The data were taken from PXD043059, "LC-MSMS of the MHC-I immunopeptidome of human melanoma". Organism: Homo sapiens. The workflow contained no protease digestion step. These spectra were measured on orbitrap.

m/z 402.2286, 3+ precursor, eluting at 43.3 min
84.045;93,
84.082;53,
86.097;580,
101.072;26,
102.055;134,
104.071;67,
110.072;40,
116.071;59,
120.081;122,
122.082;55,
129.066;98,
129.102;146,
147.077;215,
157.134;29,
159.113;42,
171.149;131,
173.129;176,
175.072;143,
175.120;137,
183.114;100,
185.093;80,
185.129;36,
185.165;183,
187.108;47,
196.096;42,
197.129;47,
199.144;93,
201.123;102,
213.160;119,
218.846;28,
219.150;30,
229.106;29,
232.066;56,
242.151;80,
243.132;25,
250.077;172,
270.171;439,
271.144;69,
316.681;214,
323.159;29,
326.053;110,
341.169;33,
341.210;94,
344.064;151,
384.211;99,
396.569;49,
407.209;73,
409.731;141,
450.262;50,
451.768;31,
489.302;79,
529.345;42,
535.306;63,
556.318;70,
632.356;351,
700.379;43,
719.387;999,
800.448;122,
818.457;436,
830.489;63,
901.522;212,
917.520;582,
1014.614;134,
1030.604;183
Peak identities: 175.12 -> y1 +R; 407.21 -> y3 +MT; 535.31 -> y4 +K; 632.36 -> y5 +P; 316.68 -> y5^2; 719.39 -> y6 +S; 818.46 -> y7 +V; 409.73 -> y7^2; 917.52 -> y8 +V; 1030.60 -> y9 +I; 175.07 -> b2 +SS; 800.45 -> y7-18; 450.26 -> y8-18^2; 147.08 -> a2; 159.11 -> VS-28 internal; 171.15 -> VV-28 internal; 173.13 -> SI-28 internal; 183.11 -> SI-18 internal; 185.09 -> SP internal; 185.17 -> IV-28 internal; 187.11 -> VS internal; 199.14 -> VV internal; 201.12 -> SI internal; 213.16 -> IV internal; 84.08 -> imm. K-17; 86.10 -> imm. L/I
Assignment: SSIVVSPKMTR
Estimated confidence: 0.99
Modified residues: none | Calculated mass: 1203.6645 Da | Share of listed intensity explained: 63% | Bond coverage: 8 of 10 | Organism: Homo sapiens | Neutral mass: 1203.664 Da